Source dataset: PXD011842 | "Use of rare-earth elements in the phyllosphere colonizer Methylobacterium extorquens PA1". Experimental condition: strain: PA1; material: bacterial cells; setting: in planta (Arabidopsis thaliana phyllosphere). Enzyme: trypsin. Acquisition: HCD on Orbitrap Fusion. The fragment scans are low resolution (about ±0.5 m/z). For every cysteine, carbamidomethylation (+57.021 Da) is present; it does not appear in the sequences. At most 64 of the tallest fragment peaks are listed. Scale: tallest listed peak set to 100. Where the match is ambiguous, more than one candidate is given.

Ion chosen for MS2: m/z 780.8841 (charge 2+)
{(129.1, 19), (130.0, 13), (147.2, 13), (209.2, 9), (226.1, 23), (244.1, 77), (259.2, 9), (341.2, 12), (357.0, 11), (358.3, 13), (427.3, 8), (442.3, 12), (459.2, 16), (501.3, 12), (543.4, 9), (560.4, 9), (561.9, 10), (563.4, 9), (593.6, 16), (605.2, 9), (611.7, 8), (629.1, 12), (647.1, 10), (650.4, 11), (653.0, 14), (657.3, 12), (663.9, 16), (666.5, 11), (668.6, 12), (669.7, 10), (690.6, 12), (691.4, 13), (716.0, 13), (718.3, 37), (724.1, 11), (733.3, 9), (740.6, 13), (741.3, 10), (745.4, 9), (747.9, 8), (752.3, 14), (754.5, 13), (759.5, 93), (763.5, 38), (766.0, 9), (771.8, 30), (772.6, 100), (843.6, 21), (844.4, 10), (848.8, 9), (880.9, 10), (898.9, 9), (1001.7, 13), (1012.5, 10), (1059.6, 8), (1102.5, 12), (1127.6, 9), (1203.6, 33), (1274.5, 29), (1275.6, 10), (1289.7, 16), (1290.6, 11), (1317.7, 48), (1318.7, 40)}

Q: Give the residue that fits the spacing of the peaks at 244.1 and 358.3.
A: Observed difference: 114.2. Matching residue: asparagine (N). Residue mass: 114.0.

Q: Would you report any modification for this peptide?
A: Yes, namely carbamylation on the N-terminus.

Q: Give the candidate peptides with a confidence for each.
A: (+43.01)-SASCRIPWTTNPK, good, 85%

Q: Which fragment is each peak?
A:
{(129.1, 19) [y1-H2O], (130.0, 13) [unassigned], (147.2, 13) [y1], (209.2, 9) [unassigned], (226.1, 23) [y2-H2O], (244.1, 77) [y2], (259.2, 9) [unassigned], (341.2, 12) [y3-NH3], (357.0, 11) [unassigned], (358.3, 13) [y3], (427.3, 8) [unassigned], (442.3, 12) [y4-NH3], (459.2, 16) [y4], (501.3, 12) [unassigned], (543.4, 9) [unassigned], (560.4, 9) [y5], (561.9, 10) [unassigned], (563.4, 9) [unassigned], (593.6, 16) [unassigned], (605.2, 9) [b5], (611.7, 8) [unassigned], (629.1, 12) [unassigned], (647.1, 10) [unassigned], (650.4, 11) [unassigned], (653.0, 14) [unassigned], (657.3, 12) [unassigned], (663.9, 16) [unassigned], (666.5, 11) [unassigned], (668.6, 12) [unassigned], (669.7, 10) [unassigned], (690.6, 12) [unassigned], (691.4, 13) [unassigned], (716.0, 13) [y12²⁺], (718.3, 37) [b6], (724.1, 11) [unassigned], (733.3, 9) [unassigned], (740.6, 13) [unassigned], (741.3, 10) [unassigned], (745.4, 9) [unassigned], (747.9, 8) [unassigned], (752.3, 14) [unassigned], (754.5, 13) [unassigned], (759.5, 93) [unassigned], (763.5, 38) [unassigned], (766.0, 9) [unassigned], (771.8, 30) [p-H2O²⁺], (772.6, 100) [unassigned], (843.6, 21) [y7], (844.4, 10) [unassigned], (848.8, 9) [unassigned], (880.9, 10) [unassigned], (898.9, 9) [unassigned], (1001.7, 13) [b8], (1012.5, 10) [unassigned], (1059.6, 8) [unassigned], (1102.5, 12) [b9], (1127.6, 9) [unassigned], (1203.6, 33) [b10], (1274.5, 29) [unassigned], (1275.6, 10) [unassigned], (1289.7, 16) [unassigned], (1290.6, 11) [unassigned], (1317.7, 48) [b11], (1318.7, 40) [b11 13C]}

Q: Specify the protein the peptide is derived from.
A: Glutamine synthetase (glnA, A0A1S1P5A7), residues 341 to 353.

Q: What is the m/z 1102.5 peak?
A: What appears at m/z 1102.5 is b9, namely the first 9 residues (SASCRIPWT), charge 1+.